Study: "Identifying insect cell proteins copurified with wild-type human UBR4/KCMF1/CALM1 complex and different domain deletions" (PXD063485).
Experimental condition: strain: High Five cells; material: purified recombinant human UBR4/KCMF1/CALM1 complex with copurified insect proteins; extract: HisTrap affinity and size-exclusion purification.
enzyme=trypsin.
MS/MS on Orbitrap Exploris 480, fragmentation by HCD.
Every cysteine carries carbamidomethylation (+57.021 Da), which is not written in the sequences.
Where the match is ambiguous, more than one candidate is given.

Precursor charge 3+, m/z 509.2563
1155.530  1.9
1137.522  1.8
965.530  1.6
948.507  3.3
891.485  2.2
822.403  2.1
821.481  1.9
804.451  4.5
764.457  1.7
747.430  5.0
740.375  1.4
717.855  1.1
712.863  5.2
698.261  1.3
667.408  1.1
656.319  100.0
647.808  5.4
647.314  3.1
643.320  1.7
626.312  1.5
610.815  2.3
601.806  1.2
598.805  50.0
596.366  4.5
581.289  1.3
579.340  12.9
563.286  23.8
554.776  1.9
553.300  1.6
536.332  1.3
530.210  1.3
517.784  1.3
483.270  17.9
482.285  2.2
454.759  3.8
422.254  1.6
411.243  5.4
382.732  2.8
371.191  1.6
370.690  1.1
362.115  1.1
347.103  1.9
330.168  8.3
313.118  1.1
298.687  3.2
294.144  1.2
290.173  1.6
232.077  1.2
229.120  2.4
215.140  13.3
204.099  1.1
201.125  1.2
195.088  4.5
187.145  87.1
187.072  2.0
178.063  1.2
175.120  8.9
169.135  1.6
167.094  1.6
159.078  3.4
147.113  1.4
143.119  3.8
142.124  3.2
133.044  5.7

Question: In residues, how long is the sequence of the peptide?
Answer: It contains 15 residues.

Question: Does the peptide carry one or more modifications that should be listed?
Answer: The answer is no.

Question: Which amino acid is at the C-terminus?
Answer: R (arginine).

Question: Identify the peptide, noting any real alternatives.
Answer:
  TLDACGSGPAPPARR (very high, 99%)

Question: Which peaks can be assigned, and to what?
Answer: 133.044 immonium C(cam), 159.078 internal DA-28, 175.120 y1, 187.072 internal DA, 187.145 a2, 201.125 internal LD-28, 215.140 b2, 229.120 internal LD, 232.077 internal AC, 290.173 y5-17^2, 298.687 y5^2, 330.168 b3, 347.103 internal DAC, 362.115 internal CGSG, 382.732 y7^2, 411.243 y8^2, 422.254 internal PPAR, 454.759 y9^2, 482.285 y4-17, 483.270 y10^2, 554.776 y11-17^2, 563.286 y11^2, 579.340 y5-17, 596.366 y5, 598.805 y12^2, 647.314 y13-18^2, 647.808 y13-17^2, 656.319 y13^2, 667.408 y6, 712.863 y14^2, 747.430 y7-17, 764.457 y7, 804.451 y8-17, 821.481 y8, 891.485 y9-17, 948.507 y10-17, 965.530 y10

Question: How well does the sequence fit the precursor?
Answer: From the calculated m/z, 509.2562, an error of +0.2 ppm follows.

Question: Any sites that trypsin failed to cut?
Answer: Yes: after R14 (1 in all).

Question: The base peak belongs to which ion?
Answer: The annotation at m/z 656.319 is y13^2, which stands for the last 13 residues (DACGSGPAPPARR), charge 2+.